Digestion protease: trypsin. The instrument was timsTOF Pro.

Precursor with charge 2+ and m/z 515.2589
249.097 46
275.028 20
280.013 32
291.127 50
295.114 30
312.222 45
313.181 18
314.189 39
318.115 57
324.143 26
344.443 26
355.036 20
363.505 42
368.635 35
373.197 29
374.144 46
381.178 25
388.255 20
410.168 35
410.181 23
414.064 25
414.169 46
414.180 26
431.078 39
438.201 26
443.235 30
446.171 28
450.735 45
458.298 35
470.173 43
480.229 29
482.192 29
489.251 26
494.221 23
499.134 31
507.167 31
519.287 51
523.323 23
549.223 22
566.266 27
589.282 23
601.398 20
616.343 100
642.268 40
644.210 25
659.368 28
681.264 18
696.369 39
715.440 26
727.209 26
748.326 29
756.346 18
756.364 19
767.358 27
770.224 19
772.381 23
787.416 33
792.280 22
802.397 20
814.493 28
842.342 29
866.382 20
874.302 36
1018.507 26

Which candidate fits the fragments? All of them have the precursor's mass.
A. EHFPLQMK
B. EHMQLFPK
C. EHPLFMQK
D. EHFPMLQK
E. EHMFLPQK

Answer: D

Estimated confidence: high
Peak assignments:
388.26  y3
519.29  y4
616.34  y5
450.74  y7 2+
414.18  b3
642.27  b5
249.10  b2-H2O
866.38  b7-NH3